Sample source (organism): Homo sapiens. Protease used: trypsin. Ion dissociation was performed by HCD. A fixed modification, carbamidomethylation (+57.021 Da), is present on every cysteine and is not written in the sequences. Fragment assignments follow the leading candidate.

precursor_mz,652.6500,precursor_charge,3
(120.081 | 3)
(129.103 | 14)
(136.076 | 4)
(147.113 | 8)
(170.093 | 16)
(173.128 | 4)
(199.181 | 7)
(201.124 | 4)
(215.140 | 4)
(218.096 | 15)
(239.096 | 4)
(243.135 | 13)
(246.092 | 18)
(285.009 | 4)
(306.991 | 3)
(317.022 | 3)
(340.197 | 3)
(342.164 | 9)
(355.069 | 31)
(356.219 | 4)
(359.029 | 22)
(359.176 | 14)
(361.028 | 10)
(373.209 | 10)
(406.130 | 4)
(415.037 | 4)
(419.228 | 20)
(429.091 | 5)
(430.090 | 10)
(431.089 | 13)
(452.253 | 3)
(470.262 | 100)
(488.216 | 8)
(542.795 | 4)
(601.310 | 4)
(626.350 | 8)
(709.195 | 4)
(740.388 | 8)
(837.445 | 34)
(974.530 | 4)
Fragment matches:
147.11 y(1) +K
373.21 y(3) +PE
470.26 y(4) +P
626.35 y(6) +GV
740.39 y(7) +N
837.45 y(8) +P
419.23 y(8)²⁺
246.09 b(2) +NM
359.18 b(3) +L
488.22 b(4) +E
601.31 b(5) +L
129.10 y(1)-H2O
452.25 y(4)-H2O
218.10 a(2)
215.14 int. LE-CO
243.14 int. LE
356.22 int. LEL
406.13 int. EEM(ox)
Best match: NMLELLEEM(ox)PNGVPPEK
Certainty: probable
Lower-ranked matches: none found
Molecular formula: C84H138N20O29S2; Calculated monoisotopic mass: 1954.9380 Da; Error: -5.0 ppm; Share of listed intensity explained: 63%; Source protein: Cyclin-dependent kinase-like 5 (CDKL5, O76039); Precursor neutral mass: 1954.928 Da; Order not fixed by the main ion series: N1-M2, L6-M9, G12-V13, P15-E16